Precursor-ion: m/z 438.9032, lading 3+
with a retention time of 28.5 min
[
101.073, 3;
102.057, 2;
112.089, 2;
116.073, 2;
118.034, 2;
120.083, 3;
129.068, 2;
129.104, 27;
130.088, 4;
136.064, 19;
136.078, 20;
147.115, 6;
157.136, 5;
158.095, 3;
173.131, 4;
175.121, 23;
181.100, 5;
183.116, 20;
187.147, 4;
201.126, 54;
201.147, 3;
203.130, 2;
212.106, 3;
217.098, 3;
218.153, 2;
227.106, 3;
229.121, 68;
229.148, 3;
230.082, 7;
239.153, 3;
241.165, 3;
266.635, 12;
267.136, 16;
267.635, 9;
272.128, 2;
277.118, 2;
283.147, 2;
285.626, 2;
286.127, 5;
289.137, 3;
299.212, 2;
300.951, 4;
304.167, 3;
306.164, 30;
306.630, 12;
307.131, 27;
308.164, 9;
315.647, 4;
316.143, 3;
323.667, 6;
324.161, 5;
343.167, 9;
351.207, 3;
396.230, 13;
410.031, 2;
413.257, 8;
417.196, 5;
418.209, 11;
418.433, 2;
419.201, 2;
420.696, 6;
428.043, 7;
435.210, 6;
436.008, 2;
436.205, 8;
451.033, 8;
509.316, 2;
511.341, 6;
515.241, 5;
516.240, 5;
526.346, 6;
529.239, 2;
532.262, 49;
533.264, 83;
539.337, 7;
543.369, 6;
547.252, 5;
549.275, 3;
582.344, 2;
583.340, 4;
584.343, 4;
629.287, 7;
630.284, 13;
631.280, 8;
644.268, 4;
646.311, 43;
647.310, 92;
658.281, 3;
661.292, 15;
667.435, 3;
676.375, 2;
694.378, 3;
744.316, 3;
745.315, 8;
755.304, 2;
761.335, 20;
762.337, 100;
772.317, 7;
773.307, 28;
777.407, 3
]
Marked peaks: y1 = 175.121 | y2 = 304.167 | y3 = 418.209 | y4 = 547.252 | y5 = 661.292 | b3 = 299.212 | b4 = 413.257 | b5 = 526.346 | y1-NH3 = 158.095 | y4-H2O = 529.239 | y5-NH3 = 644.268 | b4-NH3 = 396.230 | b5-NH3 = 509.316 | imm Q = 101.073 | imm E = 102.057 | imm R-NH3 = 112.089
Candidate: KGLNLQNENER
Reliability: 0.90
Alternative assignments: none
Mods: none | Explained intensity: 9% | Cleavages seen: 8 of 10 | Source protein: DNA primase (dnaG, A0AAW9JQV8) | Residues: 386-396 | Precursor neutral mass: 1313.688 Da
Probably co-isolated: IDNPEMR (2+, m/z 437.71): b2 = 229.121 | y2 = 306.164 | b3 = 343.167 | y3 = 435.210 | y4 = 532.262 | y5 = 646.311 | y6 = 761.335

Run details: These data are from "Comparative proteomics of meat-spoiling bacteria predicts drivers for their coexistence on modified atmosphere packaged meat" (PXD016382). Enzymatic digestion was performed using trypsin. Tandem mass spectra were obtained on Q Exactive HF-X by means of HCD fragmentation.